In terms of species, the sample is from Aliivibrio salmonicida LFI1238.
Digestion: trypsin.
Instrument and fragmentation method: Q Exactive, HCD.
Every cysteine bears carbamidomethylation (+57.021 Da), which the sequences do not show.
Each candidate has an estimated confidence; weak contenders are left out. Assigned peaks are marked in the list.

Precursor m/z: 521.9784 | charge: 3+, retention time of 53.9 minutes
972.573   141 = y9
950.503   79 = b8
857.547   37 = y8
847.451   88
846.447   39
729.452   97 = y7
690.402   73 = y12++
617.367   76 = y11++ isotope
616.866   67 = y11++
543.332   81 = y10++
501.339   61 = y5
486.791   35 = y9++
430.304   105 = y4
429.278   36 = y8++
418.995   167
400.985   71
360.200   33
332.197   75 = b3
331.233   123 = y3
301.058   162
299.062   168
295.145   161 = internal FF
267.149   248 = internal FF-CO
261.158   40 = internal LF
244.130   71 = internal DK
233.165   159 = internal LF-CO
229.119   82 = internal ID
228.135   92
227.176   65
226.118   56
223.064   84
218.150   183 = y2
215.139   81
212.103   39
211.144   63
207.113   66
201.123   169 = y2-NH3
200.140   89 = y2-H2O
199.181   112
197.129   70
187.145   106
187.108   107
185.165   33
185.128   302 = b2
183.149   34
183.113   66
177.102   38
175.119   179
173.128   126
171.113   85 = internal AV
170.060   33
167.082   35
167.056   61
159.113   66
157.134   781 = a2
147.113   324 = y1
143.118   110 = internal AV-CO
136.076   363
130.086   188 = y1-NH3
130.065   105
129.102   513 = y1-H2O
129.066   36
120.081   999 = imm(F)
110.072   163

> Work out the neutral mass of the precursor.
In daltons, 1562.913, from (m/z − 1.00728) × 3.

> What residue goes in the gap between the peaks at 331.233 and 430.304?
Subtraction gives 99.071, which matches the residue mass of valine (V) (99.068).

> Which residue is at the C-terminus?
K (lysine).

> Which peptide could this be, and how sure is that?
ALFFIDKDLAVLAK
How sure: 99%

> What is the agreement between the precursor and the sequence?
That is an error of +3.9 ppm, since the calculated m/z is 521.9763.